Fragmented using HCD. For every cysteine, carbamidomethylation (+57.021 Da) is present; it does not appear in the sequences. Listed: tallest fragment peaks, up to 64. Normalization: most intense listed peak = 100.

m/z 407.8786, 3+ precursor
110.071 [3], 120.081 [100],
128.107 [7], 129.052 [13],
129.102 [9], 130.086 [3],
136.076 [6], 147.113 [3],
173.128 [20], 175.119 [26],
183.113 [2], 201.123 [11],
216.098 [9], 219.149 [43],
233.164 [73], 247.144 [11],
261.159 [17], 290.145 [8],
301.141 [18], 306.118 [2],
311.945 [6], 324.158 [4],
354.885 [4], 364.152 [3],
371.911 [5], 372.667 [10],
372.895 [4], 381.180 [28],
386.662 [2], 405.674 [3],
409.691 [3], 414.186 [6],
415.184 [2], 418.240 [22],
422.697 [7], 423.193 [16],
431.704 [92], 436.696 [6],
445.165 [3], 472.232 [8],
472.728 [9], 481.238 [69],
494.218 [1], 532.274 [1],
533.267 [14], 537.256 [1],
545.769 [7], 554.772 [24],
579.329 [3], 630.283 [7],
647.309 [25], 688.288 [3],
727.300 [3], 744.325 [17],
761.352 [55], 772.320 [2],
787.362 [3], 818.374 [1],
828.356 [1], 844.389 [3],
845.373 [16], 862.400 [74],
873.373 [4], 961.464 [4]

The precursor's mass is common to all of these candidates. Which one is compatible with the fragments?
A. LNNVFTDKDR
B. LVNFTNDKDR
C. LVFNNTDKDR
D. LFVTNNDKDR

D, LFVTNNDKDR.

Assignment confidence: 99%
Fragment annotation: {"Imm-F": 120.081, "VT-CO internal": 173.128, "y1": 175.119, "VT-H2O internal": 183.113, "VT internal": 201.123, "TN internal": 216.098, "FV-CO internal": 219.149, "a2": 233.164, "FV internal": 247.144, "b2": 261.159, "y2": 290.145, "y5++": 324.158, "y6-NH3++": 372.667, "y6++": 381.180, "y3": 418.240, "y7-H2O++": 422.697, "y7-NH3++": 423.193, "y7++": 431.704, "TNND internal": 445.165, "y8-H2O++": 472.232, "y8-NH3++": 472.728, "y8++": 481.238, "y4": 533.267, "y9-H2O++": 545.769, "y9++": 554.772, "y5-NH3": 630.283, "y5": 647.309, "y6-NH3": 744.325, "y6": 761.352, "b7-NH3": 787.362, "y7-H2O": 844.389, "y7-NH3": 845.373, "y7": 862.400, "y8": 961.464}